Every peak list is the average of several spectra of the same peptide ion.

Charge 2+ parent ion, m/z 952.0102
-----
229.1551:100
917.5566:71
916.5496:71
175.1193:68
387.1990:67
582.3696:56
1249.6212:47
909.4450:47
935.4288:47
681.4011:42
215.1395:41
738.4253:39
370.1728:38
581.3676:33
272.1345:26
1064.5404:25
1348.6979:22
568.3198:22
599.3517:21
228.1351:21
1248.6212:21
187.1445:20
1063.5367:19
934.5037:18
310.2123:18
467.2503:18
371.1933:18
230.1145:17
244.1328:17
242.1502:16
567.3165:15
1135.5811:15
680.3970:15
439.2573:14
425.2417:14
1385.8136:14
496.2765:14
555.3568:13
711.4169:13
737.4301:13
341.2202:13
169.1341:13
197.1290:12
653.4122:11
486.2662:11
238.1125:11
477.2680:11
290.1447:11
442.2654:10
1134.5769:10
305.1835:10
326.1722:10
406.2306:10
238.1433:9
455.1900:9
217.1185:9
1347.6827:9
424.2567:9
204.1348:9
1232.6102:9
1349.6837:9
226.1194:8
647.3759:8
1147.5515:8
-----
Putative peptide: TILNLVN[Deamidated]AGNSGTGLATTGK [tentative]; alternatively TILNLVNAGN[Deamidated]SGTGLATTGK [tentative]
The site of the modification is ambiguous.
Marked peaks for the first candidate:
-----
229.1551:100 [?]
917.5566:71 [?]
916.5496:71 [?]
175.1193:68 [?]
387.1990:67 [?]
582.3696:56 [?]
1249.6212:47 [y14]
909.4450:47 [?]
935.4288:47 [?]
681.4011:42 [?]
215.1395:41 [b2]
738.4253:39 [?]
370.1728:38 [?]
581.3676:33 [?]
272.1345:26 [?]
1064.5404:25 [y12 M+1]
1348.6979:22 [?]
568.3198:22 [?]
599.3517:21 [?]
228.1351:21 [?]
1248.6212:21 [?]
187.1445:20 [a2]
1063.5367:19 [y12]
934.5037:18 [?]
310.2123:18 [b3-18]
467.2503:18 [?]
371.1933:18 [?]
230.1145:17 [?]
244.1328:17 [?]
242.1502:16 [?]
567.3165:15 [?]
1135.5811:15 [?]
680.3970:15 [?]
439.2573:14 [?]
425.2417:14 [b4-17]
1385.8136:14 [?]
496.2765:14 [?]
555.3568:13 [b5]
711.4169:13 [?]
737.4301:13 [?]
341.2202:13 [?]
169.1341:13 [?]
197.1290:12 [b2-18]
653.4122:11 [?]
486.2662:11 [?]
238.1125:11 [?]
477.2680:11 [y5]
290.1447:11 [?]
442.2654:10 [b4]
1134.5769:10 [y13]
305.1835:10 [y3]
326.1722:10 [?]
406.2306:10 [y4]
238.1433:9 [?]
455.1900:9 [?]
217.1185:9 [?]
1347.6827:9 [?]
424.2567:9 [b4-18]
204.1348:9 [y2]
1232.6102:9 [?]
1349.6837:9 [?]
226.1194:8 [?]
647.3759:8 [y7]
1147.5515:8 [?]
-----

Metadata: Sample: Escherichia coli. MS/MS fragmentation: HCD.